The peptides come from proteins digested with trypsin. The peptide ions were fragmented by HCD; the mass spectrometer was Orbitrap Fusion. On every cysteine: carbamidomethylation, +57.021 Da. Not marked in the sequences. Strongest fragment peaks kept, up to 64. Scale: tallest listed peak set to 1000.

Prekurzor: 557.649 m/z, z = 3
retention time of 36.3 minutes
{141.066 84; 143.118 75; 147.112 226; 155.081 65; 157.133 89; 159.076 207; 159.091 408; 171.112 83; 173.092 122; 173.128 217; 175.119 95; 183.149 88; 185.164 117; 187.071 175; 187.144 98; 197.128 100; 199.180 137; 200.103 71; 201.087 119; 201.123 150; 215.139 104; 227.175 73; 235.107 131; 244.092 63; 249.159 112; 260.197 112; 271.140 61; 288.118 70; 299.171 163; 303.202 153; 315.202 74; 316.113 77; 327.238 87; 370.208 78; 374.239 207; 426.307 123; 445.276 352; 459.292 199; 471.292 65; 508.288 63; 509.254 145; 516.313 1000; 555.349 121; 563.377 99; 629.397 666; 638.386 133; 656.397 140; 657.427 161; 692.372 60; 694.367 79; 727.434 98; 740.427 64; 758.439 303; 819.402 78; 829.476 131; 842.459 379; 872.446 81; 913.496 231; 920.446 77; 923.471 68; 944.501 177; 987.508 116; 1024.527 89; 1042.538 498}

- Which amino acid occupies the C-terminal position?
  Lysine, symbol K.

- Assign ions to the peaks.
  y1 147.112, y3 303.202, y4 374.239, y5 445.276, y6 516.313, y7 629.397, y7 2+ 315.202, y8 758.439, y9 829.476, y10 944.501, b3 327.238, b4 426.307, b5 555.349, b6 656.397, b7 727.434, b8 842.459, b9 913.496, b10 1042.538, y8-H2O 740.427, b6-H2O 638.386, b10-H2O 1024.527, internal TA-H2O 155.081, internal AD-CO 159.076, internal TA 173.092, internal AD 187.071, internal AAG 200.103, internal AE 201.087, internal AAAG 271.140, internal TAD 288.118, internal AAGV 299.171, internal DAE 316.113

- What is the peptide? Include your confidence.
  KVVVETADAEIAAAGVK
Probability: 99%
Not ruled out: none found

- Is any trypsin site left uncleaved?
  The chain stayed uncut after K1, which makes 1.

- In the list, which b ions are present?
  b3, b4, b5, b6, b7, b8, b9 and b10.

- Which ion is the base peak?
  It is y6 at m/z 516.313: the last 6 residues (AAAGVK), charge 1+.